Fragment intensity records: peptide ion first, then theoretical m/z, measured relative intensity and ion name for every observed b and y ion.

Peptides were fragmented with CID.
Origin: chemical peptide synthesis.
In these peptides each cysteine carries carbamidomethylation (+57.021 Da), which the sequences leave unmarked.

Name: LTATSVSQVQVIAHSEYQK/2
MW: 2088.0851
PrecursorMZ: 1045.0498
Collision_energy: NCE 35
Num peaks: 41
387.224 3 b(4)
438.235 29 y(3)
474.256 3 b(5)
567.277 9 y(4)
573.324 7 b(6)
601.812 4 y(10)^2
651.346 3 y(11)^2
654.309 44 y(5)
660.356 4 b(7)
718.399 29 b(14)^2
758.891 16 y(13)^2
761.915 2 b(15)^2
788.415 13 b(8)
791.368 66 y(6)
808.426 15 y(14)^2
826.436 13 b(16)^2
851.942 10 y(15)^2
862.405 100 y(7)
887.483 35 b(9)
902.465 23 y(16)^2
937.984 32 y(17)^2
971.997 12 b(18)^2
975.489 59 y(8)
988.508 19 y(18)^2
1015.542 25 b(10)
1074.558 20 y(9)
1114.610 11 b(11)
1202.616 46 y(10)
1227.694 9 b(12)
1298.731 6 b(13)
1301.685 44 y(11)
1429.743 21 y(12)
1435.790 16 b(14)
1516.775 87 y(13)
1522.822 8 b(15)
1615.844 12 y(14)
1651.865 20 b(16)
1702.876 5 y(15)
1803.924 1 y(16)
1814.928 9 b(17)
1942.987 3 b(18)

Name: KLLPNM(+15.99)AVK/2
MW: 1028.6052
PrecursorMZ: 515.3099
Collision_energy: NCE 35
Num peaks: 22
147.113 1 y(1)
242.186 9 b(2)
246.181 2 y(2)
289.652 1 y(5)^2
317.218 1 y(3)
338.178 17 y(6)^2
355.270 26 b(3)
357.204 4 b(6)^2
392.723 3 b(7)^2
394.720 6 y(7)^2
442.257 2 b(8)^2
451.262 3 y(8)^2
452.323 1 b(4)
464.254 1 y(4)
566.366 1 b(5)
578.297 3 y(5)
675.349 100 y(6)
713.401 2 b(6)
784.439 6 b(7)
788.433 66 y(7)
883.507 16 b(8)
901.518 55 y(8)

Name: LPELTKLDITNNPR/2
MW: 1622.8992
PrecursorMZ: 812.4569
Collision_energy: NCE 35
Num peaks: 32
272.172 5 y(2)
340.187 16 b(3)
386.215 7 y(3)
398.252 4 b(7)^2
415.212 3 y(7)^2
453.271 9 b(4)
500.258 16 y(4)
512.308 3 b(9)^2
554.318 14 b(5)
586.325 18 y(10)^2
601.305 25 y(5)
642.867 16 y(11)^2
676.875 45 b(12)^2
682.413 26 b(6)
707.388 41 y(12)^2
714.389 49 y(6)
725.401 9 b(13)^2
755.915 37 y(13)^2
795.497 100 b(7)
829.416 47 y(7)
910.524 15 b(8)
942.500 53 y(8)
1023.608 19 b(9)
1070.595 22 y(9)
1124.656 12 b(10)
1171.643 24 y(10)
1238.699 7 b(11)
1284.727 5 y(11)
1352.742 8 b(12)
1413.770 5 y(12)
1449.795 16 b(13)
1510.822 1 y(13)

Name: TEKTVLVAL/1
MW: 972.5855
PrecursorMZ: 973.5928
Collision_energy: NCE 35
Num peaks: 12
302.207 1 y(3)
359.193 1 b(3)
415.292 1 y(4)
460.240 2 b(4)
514.360 1 y(5)
559.309 10 b(5)
615.408 1 y(6)
672.393 24 b(6)
743.503 13 y(7)
771.461 100 b(7)
842.498 74 b(8)
872.545 1 y(8)

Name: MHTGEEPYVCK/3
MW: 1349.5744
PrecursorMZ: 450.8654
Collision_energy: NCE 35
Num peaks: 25
135.057 1 b(2)^2
136.075 1 Y immonium
147.113 1 y(1)
203.610 1 y(3)^2
269.107 2 b(2)
285.141 1 y(4)^2
307.143 3 y(2)
333.668 100 y(5)^2
343.134 23 b(6)^2
370.154 1 b(3)
391.661 7 b(7)^2
398.189 1 y(6)^2
406.212 10 y(3)
427.176 1 b(4)
473.192 8 b(8)^2
522.726 2 b(9)^2
556.218 8 b(5)
569.275 8 y(4)
610.274 1 y(10)^2
666.328 23 y(5)
685.261 35 b(6)
782.314 1 b(7)
795.371 1 y(6)
945.377 1 b(8)
1044.446 1 b(9)

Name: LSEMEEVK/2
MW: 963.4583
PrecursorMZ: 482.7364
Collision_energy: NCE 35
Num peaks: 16
147.113 3 y(1)
201.123 24 b(2)
246.181 10 y(2)
318.157 1 y(5)^2
330.166 5 b(3)
375.224 5 y(3)
382.678 2 y(6)^2
426.194 3 y(7)^2
461.206 7 b(4)
504.266 12 y(4)
590.249 3 b(5)
635.307 33 y(5)
719.292 7 b(6)
764.349 100 y(6)
818.360 7 b(7)
851.382 44 y(7)

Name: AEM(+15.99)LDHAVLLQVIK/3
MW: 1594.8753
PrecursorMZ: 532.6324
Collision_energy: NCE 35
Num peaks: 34
180.136 1 y(3)^2
201.087 12 b(2)
244.166 1 y(4)^2
260.197 2 y(2)
348.122 5 b(3)
359.265 3 y(3)
406.784 1 y(7)^2
442.203 10 b(8)^2
442.302 10 y(8)^2
461.206 2 b(4)
487.324 11 y(4)
498.745 5 b(9)^2
555.287 2 b(10)^2
576.233 2 b(5)
600.408 27 y(5)
619.316 3 b(11)^2
624.887 20 y(11)^2
668.850 11 b(12)^2
698.405 100 y(12)^2
713.292 48 b(6)
713.492 48 y(6)
725.392 5 b(13)^2
762.926 13 y(13)^2
784.329 7 b(7)
812.560 12 y(7)
883.398 13 b(8)
883.598 13 y(8)
996.482 4 b(9)
1020.656 1 y(9)
1109.566 1 b(10)
1135.683 1 y(10)
1237.625 1 b(11)
1248.767 1 y(11)
1336.693 1 b(12)

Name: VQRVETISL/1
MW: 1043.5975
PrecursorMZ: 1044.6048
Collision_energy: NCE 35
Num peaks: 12
332.218 1 y(3)
384.235 31 b(3)
433.266 1 y(4)
483.304 15 b(4)
562.308 8 y(5)
612.346 100 b(5)
661.377 9 y(6)
713.394 22 b(6)
817.478 26 y(7)
826.478 50 b(7)
913.510 56 b(8)
945.536 6 y(8)

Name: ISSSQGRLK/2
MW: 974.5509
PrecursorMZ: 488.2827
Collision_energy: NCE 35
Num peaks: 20
147.113 20 y(1)
201.123 28 b(2)
237.163 4 y(4)^2
260.197 37 y(2)
288.155 20 b(3)
301.193 8 y(5)^2
358.688 35 b(7)^2
375.187 40 b(4)
388.225 62 y(7)^2
415.230 37 b(8)^2
416.298 42 y(3)
473.319 100 y(4)
503.246 4 b(5)
560.267 7 b(6)
601.378 22 y(5)
688.410 12 y(6)
716.369 77 b(7)
775.442 11 y(7)
829.453 70 b(8)
862.474 4 y(8)

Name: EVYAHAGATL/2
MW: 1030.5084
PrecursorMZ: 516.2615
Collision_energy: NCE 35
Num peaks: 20
229.118 22 b(2)
233.150 100 y(2)
300.642 1 b(5)^2
304.187 20 y(3)
361.208 16 y(4)
392.182 6 b(3)
400.190 1 b(8)^2
402.206 92 y(8)^2
432.245 30 y(5)
450.714 61 b(9)^2
463.219 4 b(4)
569.304 35 y(6)
600.278 5 b(5)
640.341 33 y(7)
671.315 8 b(6)
728.336 6 b(7)
799.373 28 b(8)
803.405 92 y(8)
900.421 12 b(9)
902.473 11 y(9)

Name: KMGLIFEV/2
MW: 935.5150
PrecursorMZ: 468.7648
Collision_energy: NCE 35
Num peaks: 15
247.129 14 y(2)
260.143 5 b(2)
272.170 1 b(5)^2
317.164 1 b(3)
345.704 4 b(6)^2
394.197 55 y(3)
410.225 36 b(7)^2
430.248 28 b(4)
507.281 18 y(4)
543.332 74 b(5)
620.365 1 y(5)
677.387 24 y(6)
690.401 39 b(6)
808.427 1 y(7)
819.443 100 b(7)

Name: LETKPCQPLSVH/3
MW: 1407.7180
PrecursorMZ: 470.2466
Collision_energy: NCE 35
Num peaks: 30
156.077 11 y(1)
228.134 1 y(4)^2
236.642 1 b(4)^2
243.134 87 b(2)
255.145 2 y(2)
276.661 30 y(5)^2
285.168 1 b(5)^2
342.177 10 y(3)
344.182 5 b(3)
365.184 3 b(6)^2
420.705 31 y(7)^2
429.213 24 b(7)^2
455.261 10 y(4)
477.739 1 b(8)^2
533.279 21 y(9)^2
534.281 7 b(9)^2
552.314 100 y(5)
569.329 5 b(5)
577.797 2 b(10)^2
627.332 3 b(11)^2
648.324 57 y(11)^2
680.373 2 y(6)
729.360 5 b(6)
840.403 3 y(7)
857.419 8 b(7)
937.456 19 y(8)
954.471 1 b(8)
1065.551 1 y(9)
1067.555 1 b(9)
1154.587 1 b(10)

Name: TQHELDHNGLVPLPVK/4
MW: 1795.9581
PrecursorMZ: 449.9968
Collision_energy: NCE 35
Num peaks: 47
147.113 1 y(1)
172.121 1 y(3)^2
184.090 1 b(3)^2
230.114 1 b(2)
246.181 1 y(2)
248.611 1 b(4)^2
277.189 37 y(5)^2
305.153 1 b(5)^2
325.814 1 b(8)^3
326.723 1 y(6)^2
343.234 14 y(3)
344.821 1 b(9)^3
358.554 1 y(10)^3
367.172 1 b(3)
382.516 9 b(10)^3
396.896 1 y(11)^3
415.539 16 b(11)^3
431.196 4 b(7)^2
434.591 1 y(12)^3
456.318 1 y(4)
468.797 1 y(9)^2
477.605 1 y(13)^3
485.584 1 b(13)^3
488.218 1 b(8)^2
496.215 1 b(4)
516.728 3 b(9)^2
517.935 1 b(14)^3
537.327 1 y(10)^2
550.958 1 b(15)^3
553.371 50 y(5)
565.977 3 y(15)^3
573.270 100 b(10)^2
594.840 1 y(11)^2
609.299 2 b(5)
622.805 65 b(11)^2
651.382 1 y(12)^2
652.439 1 y(6)
671.331 4 b(12)^2
715.904 1 y(13)^2
724.326 1 b(6)
727.873 2 b(13)^2
765.523 1 y(7)
784.433 1 y(14)^2
822.545 1 y(8)
861.385 1 b(7)
1032.449 1 b(9)
1145.533 1 b(10)

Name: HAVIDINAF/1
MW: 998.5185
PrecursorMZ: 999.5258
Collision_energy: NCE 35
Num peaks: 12
308.172 6 b(3)
351.166 1 y(3)
421.256 11 b(4)
464.250 1 y(4)
536.283 34 b(5)
579.277 1 y(5)
649.367 46 b(6)
692.361 4 y(6)
763.410 36 b(7)
791.430 5 y(7)
834.447 100 b(8)
862.467 1 y(8)